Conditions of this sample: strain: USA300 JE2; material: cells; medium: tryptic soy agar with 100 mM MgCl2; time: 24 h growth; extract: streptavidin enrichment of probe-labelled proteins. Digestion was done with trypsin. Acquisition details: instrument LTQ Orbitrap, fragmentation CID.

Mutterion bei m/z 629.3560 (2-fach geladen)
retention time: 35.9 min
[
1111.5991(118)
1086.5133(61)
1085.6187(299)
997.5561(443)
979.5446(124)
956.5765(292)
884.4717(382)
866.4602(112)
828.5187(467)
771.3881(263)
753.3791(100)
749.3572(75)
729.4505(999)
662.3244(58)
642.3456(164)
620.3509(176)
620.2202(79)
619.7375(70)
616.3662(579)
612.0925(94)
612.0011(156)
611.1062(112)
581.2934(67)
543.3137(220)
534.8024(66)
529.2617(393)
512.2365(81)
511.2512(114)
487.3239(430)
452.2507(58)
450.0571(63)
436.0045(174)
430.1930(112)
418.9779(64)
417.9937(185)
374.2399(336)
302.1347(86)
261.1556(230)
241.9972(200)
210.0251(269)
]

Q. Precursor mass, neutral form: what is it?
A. 1256.697 Da, found by subtracting 1.00728 from the m/z and multiplying the difference by 2.

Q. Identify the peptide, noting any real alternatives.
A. TAEQVLEILNK 99%

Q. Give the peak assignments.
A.
ion	m/z
y2	261.16
y3	374.24
y4	487.32
y5	616.37
y6	729.45
y7	828.52
y8	956.58
y9	1085.62
y9^2	543.31
b3	302.13
b4	430.19
b5	529.26
b6	642.35
b7	771.39
b8	884.47
b9	997.56
b10	1111.60
y9-NH3^2	534.80
b5-H2O	511.25
b5-NH3	512.24
b7-H2O	753.38
b8-H2O	866.46
b9-H2O	979.54
precursor-H2O^2	620.35

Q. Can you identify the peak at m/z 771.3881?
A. Assignment for m/z 771.3881: b7, i.e. the first 7 residues (TAEQVLE), charge 1+.